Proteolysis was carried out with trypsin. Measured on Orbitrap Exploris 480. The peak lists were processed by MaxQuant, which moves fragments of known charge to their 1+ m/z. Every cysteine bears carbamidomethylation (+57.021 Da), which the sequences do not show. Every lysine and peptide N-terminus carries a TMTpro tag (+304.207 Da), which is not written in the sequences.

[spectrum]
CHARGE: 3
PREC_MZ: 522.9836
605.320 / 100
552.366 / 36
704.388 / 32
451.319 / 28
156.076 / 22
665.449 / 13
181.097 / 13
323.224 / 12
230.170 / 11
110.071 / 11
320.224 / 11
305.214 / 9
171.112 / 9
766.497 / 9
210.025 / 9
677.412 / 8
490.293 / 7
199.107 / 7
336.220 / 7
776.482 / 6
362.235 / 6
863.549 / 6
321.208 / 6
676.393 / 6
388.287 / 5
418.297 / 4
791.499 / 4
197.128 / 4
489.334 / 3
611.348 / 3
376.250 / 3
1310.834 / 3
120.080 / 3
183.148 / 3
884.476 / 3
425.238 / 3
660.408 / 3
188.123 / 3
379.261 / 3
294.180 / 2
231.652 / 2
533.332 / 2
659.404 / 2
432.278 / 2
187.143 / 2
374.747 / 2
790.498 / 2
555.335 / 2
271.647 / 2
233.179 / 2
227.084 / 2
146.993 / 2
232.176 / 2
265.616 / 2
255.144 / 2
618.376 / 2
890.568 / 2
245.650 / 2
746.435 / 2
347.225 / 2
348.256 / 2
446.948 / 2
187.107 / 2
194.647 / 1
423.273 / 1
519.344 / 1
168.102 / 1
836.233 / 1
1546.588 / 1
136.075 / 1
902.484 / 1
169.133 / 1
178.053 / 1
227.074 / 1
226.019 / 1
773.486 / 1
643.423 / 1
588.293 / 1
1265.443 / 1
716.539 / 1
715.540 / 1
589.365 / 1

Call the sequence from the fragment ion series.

In neutral form, the 3+ precursor at m/z 522.9836 has a mass of 1565.929 Da.

Reading from the C-terminal end, the y series starts at water plus a proton (19.018):
y1 451.319: +432.301 = K(+304.21)
y2 552.366: +101.047 = T
y3 665.449: +113.083 = L/I
y4 766.497: +101.048 = T
y5 863.549: +97.052 = P
From the final y ion to the full peptide (MH+): 703.39 = a gap of unknown composition

b ladder from the N-terminus, baseline proton = 1.007:
b1 362.235: +361.228 = G with the terminal +304.21
b2 490.293: +128.058 = Q
b3 605.320: +115.027 = D
b4 704.388: +99.068 = V
b6 902.484: +198.096 = a mass that would fit P + T
How far from the last b ion to MH+ minus water? 646.44 = a gap of unknown composition

Peptide: GQDVPTLTK | calculated mass: 1565.927 Da. The mass differences alone cannot distinguish L from I.

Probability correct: 99%
Matched peaks:
* 169.133 = internal VP-CO
* 171.112 = internal PT-CO
* 181.097 = internal PT-H2O
* 197.128 = internal VP
* 199.107 = internal PT
* 305.214 = cleaved tag
* 362.235 = b1+
* 374.747 = y4-H2O++
* 423.273 = y5-H2O++
* 432.278 = y5++
* 451.319 = y1+
* 490.293 = b2+
* 552.366 = y2+
* 588.293 = b3-NH3+
* 605.320 = b3+
* 665.449 = y3+
* 676.393 = a4+
* 704.388 = b4+
* 766.497 = y4+
* 863.549 = y5+
* 884.476 = b6-H2O+
* 902.484 = b6+